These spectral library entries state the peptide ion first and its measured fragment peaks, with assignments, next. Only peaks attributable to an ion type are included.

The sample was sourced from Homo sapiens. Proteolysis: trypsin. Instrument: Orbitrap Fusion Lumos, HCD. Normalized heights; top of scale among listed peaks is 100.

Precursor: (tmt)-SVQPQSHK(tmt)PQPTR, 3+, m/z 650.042
> picco 110.070 int. 34 = immonium H
> picco 175.118 int. 38 = y(1)+
> picco 230.169 int. 100 = cleaved tag
> picco 259.139 int. 6 = y(2)-NH3+
> picco 289.206 int. 7 = a(1)+
> picco 317.202 int. 31 = b(1)+
> picco 356.193 int. 24 = y(3)-NH3+
> picco 373.219 int. 21 = y(3)+
> picco 388.275 int. 11 = a(2)+
> picco 416.270 int. 38 = b(2)+
> picco 478.299 int. 11 = y(6)++
> picco 516.334 int. 13 = a(3)+
> picco 544.328 int. 81 = b(3)+
> picco 546.822 int. 10 = y(7)++
> picco 547.328 int. 10 = y(7)++ M+1
> picco 581.309 int. 11 = y(5)-NH3+
> picco 590.343 int. 9 = y(8)++
> picco 598.331 int. 76 = y(5)+
> picco 641.370 int. 6 = b(4)+
> picco 644.372 int. 37 = prec-NH3+++
> picco 644.703 int. 69 = prec-NH3+++ M+1
> picco 667.389 int. 6 = b(8)-NH3++
> picco 675.898 int. 34 = b(8)++
> picco 694.388 int. 6 = y(10)-NH3++
> picco 702.900 int. 34 = y(10)++
> picco 703.401 int. 50 = y(10)++ M+1
> picco 758.418 int. 20 = y(11)-NH3++
> picco 769.440 int. 10 = b(5)+
> picco 788.462 int. 6 = b(10)++
> picco 807.467 int. 13 = y(12)-H2O++
> picco 856.472 int. 15 = b(6)+
> picco 878.998 int. 11 = b(12)-NH3++
> picco 887.489 int. 20 = b(12)++
> picco 887.992 int. 31 = b(12)++ M+1
> picco 955.592 int. 13 = y(6)+
> picco 1092.656 int. 8 = y(7)+
> picco 1093.652 int. 8 = y(7)+ M+1
> picco 1179.674 int. 9 = y(8)+
> picco 1180.680 int. 10 = y(8)+ M+1
> picco 1404.784 int. 11 = y(10)+
> picco 1405.784 int. 20 = y(10)+ M+1
Assignment confidence: 0.99

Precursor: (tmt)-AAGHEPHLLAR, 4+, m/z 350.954
> picco 110.071 int. 100 = immonium H
> picco 112.087 int. 2 = immonium R-NH3
> picco 157.133 int. 3 = int(LA-CO)
> picco 158.092 int. 15 = y(1)-NH3+
> picco 175.119 int. 36 = y(1)+
> picco 185.129 int. 2 = int(LA)
> picco 195.087 int. 4 = int(GH)
> picco 199.180 int. 4 = int(LL-CO)
> picco 207.124 int. 23 = int(PH-CO)
> picco 223.155 int. 4 = int(HL-CO)
> picco 227.102 int. 2 = int(EP)
> picco 227.176 int. 2 = int(LL)
> picco 229.130 int. 11 = y(2)-NH3+
> picco 230.170 int. 32 = cleaved tag
> picco 235.119 int. 13 = int(PH)
> picco 239.114 int. 4 = int(HE-CO)
> picco 246.156 int. 18 = y(2)+
> picco 249.098 int. 3 = int(HE-H2O)
> picco 251.150 int. 4 = int(HL)
> picco 266.126 int. 2 = int(AGH)
> picco 267.109 int. 4 = int(HE)
> picco 273.212 int. 10 = a(1)+
> picco 283.666 int. 14 = b(4)++
> picco 301.207 int. 26 = b(1)+
> picco 305.195 int. 9 = y(5)++
> picco 342.214 int. 4 = y(3)-NH3+
> picco 344.251 int. 7 = a(2)+
> picco 346.151 int. 5 = int(HEP-H2O)
> picco 348.189 int. 9 = b(5)++
> picco 359.240 int. 35 = y(3)+
> picco 364.161 int. 2 = int(HEP)
> picco 372.245 int. 23 = b(2)+
> picco 396.714 int. 12 = b(6)++
> picco 401.273 int. 3 = a(3)+
> picco 429.266 int. 58 = b(3)+
> picco 455.299 int. 2 = y(4)-NH3+
> picco 472.324 int. 25 = y(4)+
> picco 538.329 int. 9 = a(4)+
> picco 566.324 int. 14 = b(4)+
> picco 609.382 int. 6 = y(5)+
> picco 667.372 int. 6 = a(5)+
> picco 695.365 int. 12 = b(5)+
> picco 706.434 int. 7 = y(6)+
Assignment confidence: 0.99

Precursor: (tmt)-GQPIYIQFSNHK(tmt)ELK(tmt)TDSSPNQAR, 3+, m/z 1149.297
> picco 175.119 int. 16 = y(1)+
> picco 230.169 int. 42 = cleaved tag
> picco 287.191 int. 22 = b(1)+
> picco 387.256 int. 25 = a(2)+
> picco 415.251 int. 68 = b(2)+
> picco 585.308 int. 17 = y(5)+
> picco 625.391 int. 28 = b(4)+
> picco 759.376 int. 88 = y(7)+
> picco 788.446 int. 29 = b(5)+
> picco 901.531 int. 17 = b(6)+
> picco 966.542 int. 13 = y(13)++
> picco 975.437 int. 15 = y(9)+
> picco 1001.050 int. 16 = b(13)++
> picco 1035.079 int. 20 = y(14)++
> picco 1135.628 int. 16 = y(16)++
> picco 1143.298 int. 36 = prec-H2O+++
> picco 1143.620 int. 100 = prec-NH3+++
> picco 1236.238 int. 15 = b(15)++
> picco 1273.158 int. 12 = y(18)++
> picco 1329.706 int. 17 = y(19)++
> picco 1344.253 int. 57 = b(17)++
> picco 1516.318 int. 67 = y(22)++
Assignment confidence: 0.99

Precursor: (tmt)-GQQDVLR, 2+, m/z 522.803
> picco 158.091 int. 8 = y(1)-NH3+
> picco 175.118 int. 62 = y(1)+
> picco 230.169 int. 59 = cleaved tag
> picco 271.175 int. 13 = y(2)-NH3+
> picco 287.190 int. 4 = b(1)+
> picco 288.202 int. 4 = y(2)+
> picco 387.270 int. 49 = y(3)+
> picco 415.249 int. 12 = b(2)+
> picco 502.299 int. 5 = y(4)+
> picco 513.805 int. 4 = prec-H2O++
> picco 543.308 int. 9 = b(3)+
> picco 630.356 int. 5 = y(5)+
> picco 658.336 int. 100 = b(4)+
> picco 729.409 int. 7 = a(5)+
> picco 757.405 int. 37 = b(5)+
> picco 842.491 int. 4 = a(6)+
> picco 870.483 int. 16 = b(6)+
Assignment confidence: 0.99

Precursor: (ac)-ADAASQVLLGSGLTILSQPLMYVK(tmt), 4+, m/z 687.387
> picco 114.055 int. 15 = b(1)+
> picco 136.075 int. 21 = immonium Y
> picco 211.145 int. 15 = int(PL)
> picco 216.098 int. 27 = int(SQ)
> picco 229.081 int. 45 = b(2)+
> picco 230.168 int. 26 = cleaved tag
> picco 272.123 int. 26 = a(3)+
> picco 300.120 int. 98 = b(3)+
> picco 315.167 int. 14 = int(SQV)
> picco 371.156 int. 60 = b(4)+
> picco 376.276 int. 99 = y(1)+
> picco 458.189 int. 22 = b(5)+
> picco 475.345 int. 97 = y(2)+
> picco 638.408 int. 100 = y(3)+
> picco 685.318 int. 46 = b(7)+
> picco 769.453 int. 74 = y(4)+
> picco 882.536 int. 21 = y(5)+
> picco 979.586 int. 86 = y(6)+
Assignment confidence: 0.99